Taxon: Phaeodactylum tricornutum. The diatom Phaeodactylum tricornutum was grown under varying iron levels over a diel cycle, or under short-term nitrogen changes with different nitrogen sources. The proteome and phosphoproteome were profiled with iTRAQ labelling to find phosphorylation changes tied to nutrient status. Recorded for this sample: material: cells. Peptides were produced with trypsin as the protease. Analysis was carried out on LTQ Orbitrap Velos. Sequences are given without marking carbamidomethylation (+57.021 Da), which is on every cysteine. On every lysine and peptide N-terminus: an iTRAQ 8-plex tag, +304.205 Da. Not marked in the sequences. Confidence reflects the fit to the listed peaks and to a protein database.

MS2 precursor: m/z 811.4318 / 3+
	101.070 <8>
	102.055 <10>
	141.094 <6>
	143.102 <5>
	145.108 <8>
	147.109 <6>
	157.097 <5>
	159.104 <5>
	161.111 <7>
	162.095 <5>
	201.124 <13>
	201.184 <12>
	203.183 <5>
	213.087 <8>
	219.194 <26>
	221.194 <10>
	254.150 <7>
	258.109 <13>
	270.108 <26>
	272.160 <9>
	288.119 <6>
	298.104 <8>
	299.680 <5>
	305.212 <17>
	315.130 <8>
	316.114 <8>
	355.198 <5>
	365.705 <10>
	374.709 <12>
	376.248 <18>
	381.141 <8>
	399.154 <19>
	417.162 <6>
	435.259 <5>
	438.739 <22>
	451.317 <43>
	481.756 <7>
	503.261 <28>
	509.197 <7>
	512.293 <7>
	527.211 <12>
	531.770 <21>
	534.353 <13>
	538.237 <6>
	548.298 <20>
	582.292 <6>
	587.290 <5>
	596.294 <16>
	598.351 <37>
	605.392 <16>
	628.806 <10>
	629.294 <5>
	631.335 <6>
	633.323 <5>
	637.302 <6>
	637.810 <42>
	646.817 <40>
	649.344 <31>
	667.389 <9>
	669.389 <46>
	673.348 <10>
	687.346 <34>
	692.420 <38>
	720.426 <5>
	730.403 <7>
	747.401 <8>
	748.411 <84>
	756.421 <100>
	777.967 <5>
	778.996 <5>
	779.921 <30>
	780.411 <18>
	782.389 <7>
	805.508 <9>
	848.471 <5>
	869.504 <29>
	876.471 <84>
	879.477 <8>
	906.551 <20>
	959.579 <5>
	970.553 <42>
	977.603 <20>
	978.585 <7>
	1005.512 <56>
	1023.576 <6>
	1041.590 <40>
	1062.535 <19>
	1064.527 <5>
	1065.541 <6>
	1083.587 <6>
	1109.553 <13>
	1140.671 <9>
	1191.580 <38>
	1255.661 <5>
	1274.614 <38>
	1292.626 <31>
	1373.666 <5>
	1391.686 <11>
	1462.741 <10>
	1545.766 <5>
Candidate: AGDTVQEGETVATLSAM(+15.99)K, 0.99
PTMs: oxidation on M17
Formula: C88[13C]14H174N26[15N]2O37S
Calculated mass: 2431.2726 Da
Precursor error: +0.4 ppm
Backbone bonds with an ion: 16 of 17
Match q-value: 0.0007
Species: Phaeodactylum tricornutum
Precursor neutral mass: 2431.274 Da
Order not fixed by the main ion series: G2-D3
Peak labels:
756.421	y4
748.411	b5
876.471	b6
1005.512	b7
669.389	y3
451.317	y1
970.553	y6
1041.590	y7
1274.614	b10-H2O
692.420	y4-CH4SO
1191.580	b9
598.351	y2
649.344	b4
1292.626	b10
869.504	y5
270.108	int GET-H2O
906.551	y6-CH4SO
548.298	b3
1062.535	b8
376.248	b1
305.212	intact tag
605.392	y3-CH4SO
534.353	y2-CH4SO
201.124	int TV
258.109	int QE
1391.686	b11
102.055	imm. E
1462.741	b12
805.508	y5-CH4SO
272.160	int TVA
298.104	int EGE-H2O
316.114	int EGE
101.070	imm. Q
315.130	int QEG
730.403	b5-H2O
254.150	int TVA-H2O
512.293	y7-H2O++
417.162	int EGET
288.119	int GET
1023.576	y7-H2O
631.335	b4-H2O
1545.766	b13-H2O
299.680	y2++
848.471	a6
435.259	y5++